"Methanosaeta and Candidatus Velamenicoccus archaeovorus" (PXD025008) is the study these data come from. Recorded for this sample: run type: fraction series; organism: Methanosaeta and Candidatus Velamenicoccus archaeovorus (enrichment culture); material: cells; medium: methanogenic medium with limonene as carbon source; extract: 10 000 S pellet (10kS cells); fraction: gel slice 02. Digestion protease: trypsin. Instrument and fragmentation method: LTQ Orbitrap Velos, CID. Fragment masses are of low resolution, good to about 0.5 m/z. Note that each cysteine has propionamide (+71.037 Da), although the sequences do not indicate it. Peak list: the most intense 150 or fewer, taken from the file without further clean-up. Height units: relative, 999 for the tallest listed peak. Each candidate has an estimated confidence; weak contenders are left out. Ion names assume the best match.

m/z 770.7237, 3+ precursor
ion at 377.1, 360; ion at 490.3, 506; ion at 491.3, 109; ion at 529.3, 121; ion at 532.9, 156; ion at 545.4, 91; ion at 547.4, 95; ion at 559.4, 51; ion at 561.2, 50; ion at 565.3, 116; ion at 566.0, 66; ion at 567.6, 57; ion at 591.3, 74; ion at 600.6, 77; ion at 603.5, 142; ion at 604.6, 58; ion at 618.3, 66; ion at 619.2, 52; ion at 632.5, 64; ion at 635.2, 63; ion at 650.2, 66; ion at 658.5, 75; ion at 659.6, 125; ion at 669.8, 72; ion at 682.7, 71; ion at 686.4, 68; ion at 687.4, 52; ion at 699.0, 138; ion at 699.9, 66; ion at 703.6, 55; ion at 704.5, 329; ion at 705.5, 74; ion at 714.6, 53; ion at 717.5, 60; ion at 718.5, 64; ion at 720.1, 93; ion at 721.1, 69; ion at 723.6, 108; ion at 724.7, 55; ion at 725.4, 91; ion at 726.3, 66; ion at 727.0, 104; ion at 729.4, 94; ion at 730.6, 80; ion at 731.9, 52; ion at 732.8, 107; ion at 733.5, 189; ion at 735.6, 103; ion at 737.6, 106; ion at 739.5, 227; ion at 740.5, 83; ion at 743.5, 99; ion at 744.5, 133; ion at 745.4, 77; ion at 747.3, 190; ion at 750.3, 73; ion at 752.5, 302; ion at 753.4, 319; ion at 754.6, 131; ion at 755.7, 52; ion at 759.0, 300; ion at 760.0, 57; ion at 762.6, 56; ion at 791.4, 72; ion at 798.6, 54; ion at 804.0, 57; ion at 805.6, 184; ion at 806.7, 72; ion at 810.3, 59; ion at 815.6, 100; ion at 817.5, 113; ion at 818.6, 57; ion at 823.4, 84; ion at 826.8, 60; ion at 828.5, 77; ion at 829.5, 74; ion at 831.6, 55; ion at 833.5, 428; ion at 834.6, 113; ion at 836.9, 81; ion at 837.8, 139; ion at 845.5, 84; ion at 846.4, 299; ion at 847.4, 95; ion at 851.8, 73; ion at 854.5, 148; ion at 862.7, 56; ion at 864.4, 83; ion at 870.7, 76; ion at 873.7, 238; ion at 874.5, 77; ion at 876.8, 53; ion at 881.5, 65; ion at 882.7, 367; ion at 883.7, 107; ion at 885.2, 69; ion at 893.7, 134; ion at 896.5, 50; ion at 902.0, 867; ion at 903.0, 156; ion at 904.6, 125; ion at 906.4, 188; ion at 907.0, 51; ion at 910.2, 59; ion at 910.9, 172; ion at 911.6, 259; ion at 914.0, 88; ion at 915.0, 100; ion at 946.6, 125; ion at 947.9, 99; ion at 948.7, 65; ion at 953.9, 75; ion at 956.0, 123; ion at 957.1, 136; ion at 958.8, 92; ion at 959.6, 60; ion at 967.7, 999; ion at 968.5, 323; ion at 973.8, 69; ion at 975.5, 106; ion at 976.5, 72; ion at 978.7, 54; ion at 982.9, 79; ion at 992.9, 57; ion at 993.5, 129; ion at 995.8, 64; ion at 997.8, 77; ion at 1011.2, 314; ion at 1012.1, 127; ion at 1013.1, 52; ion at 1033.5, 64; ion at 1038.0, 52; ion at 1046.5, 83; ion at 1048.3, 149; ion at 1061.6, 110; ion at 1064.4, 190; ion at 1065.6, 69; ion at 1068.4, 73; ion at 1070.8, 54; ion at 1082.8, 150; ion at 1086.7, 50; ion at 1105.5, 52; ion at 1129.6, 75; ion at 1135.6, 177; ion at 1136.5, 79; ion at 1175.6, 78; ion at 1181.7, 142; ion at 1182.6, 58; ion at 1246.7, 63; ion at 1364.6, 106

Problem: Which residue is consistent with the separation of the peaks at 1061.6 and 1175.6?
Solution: The distance between the peaks is 114.0, which fits the residue mass of asparagine (N), 114.0.

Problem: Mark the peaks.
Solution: {"377.1": "y3", "490.3": "y4", "603.5": "y5", "704.5": "y6", "833.5": "y7", "946.6": "y8", "1061.6": "y9", "1175.6": "y10", "1246.7": "y11", "659.6": "y12^2", "732.8": "y13^2", "882.7": "y16^2", "547.4": "b5", "618.3": "b6", "747.3": "b7", "846.4": "b8", "993.5": "b9", "1064.4": "b10", "532.9": "b10^2", "1135.6": "b11", "1364.6": "b13", "739.5": "b14^2", "854.5": "b16^2", "910.9": "b17^2", "967.7": "b18^2", "1011.2": "b19^2", "529.3": "b5-H2O", "729.4": "b7-H2O", "975.5": "b9-H2O", "902.0": "b17-H2O^2", "1046.5": "y19^2 or b10-H2O", "491.3": "y4 M+1", "604.6": "y5 M+1", "705.5": "y6 M+1", "834.6": "y7 M+1", "847.4": "b8 M+1", "1136.5": "b11 M+1"}

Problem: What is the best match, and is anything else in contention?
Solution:
  FAQTVAEVFAANDIETILSDR - 99%

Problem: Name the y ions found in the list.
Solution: y3, y4, y5, y6, y7, y8, y9, y10, y11, y12, y13 and y16.

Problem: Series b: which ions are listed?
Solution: b5, b6, b7, b8, b9, b10, b11, b13, b14, b16, b17, b18 and b19.

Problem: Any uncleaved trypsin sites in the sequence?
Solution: Count: 0.